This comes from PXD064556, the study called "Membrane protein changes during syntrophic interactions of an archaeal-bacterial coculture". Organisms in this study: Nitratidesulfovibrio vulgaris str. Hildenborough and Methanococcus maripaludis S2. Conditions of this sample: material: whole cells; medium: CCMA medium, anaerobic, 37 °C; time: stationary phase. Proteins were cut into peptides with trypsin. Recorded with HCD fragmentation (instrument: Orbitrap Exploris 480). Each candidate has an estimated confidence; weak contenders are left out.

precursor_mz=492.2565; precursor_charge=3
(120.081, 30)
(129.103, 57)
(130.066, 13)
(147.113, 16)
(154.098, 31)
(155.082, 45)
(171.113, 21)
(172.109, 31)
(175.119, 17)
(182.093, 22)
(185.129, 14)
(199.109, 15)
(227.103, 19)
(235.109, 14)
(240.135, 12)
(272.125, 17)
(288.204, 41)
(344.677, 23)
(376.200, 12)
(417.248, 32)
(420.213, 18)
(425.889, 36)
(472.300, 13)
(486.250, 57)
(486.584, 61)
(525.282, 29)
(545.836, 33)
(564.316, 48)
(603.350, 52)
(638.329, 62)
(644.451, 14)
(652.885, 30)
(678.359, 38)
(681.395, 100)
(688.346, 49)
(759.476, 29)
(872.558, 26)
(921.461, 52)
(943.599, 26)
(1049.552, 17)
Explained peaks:
y1 +R 175.12
y2 +L 288.20
y3 +E 417.25
y4 +F 564.32
y5 +N 678.36
y7 +GW 921.46
y8 +K 1049.55
y8++ 525.28
y10++ +PE 638.33
y10+++ 425.89
b2-H2O 182.09
a2 172.11
parent-H2O+++ 486.25
internal-PE-CO 199.11
internal-PE 227.10
F immonium 120.08
parent-H2O+++ isotope 486.58
Peptide call: QAPEKGWNFELR
Match confidence: firm
Calculated monoisotopic mass: 1473.7365 Da
Mass error: +7.6 ppm
Intensity explained: 48%
Cleavages seen: 8 of 11
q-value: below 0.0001
Protein's organism: Nitratidesulfovibrio vulgaris
Measured neutral mass: 1473.748 Da
Residues the ladder does not order: Q1-A2, P3-E4, G6-W7
Probably mixed in: LGVDFAIDKLGAKK, charge 3, m/z 492.30; its peaks: y1 147.11, b2 171.11, y6 644.45, y7 759.48, y8 872.56, y9 943.60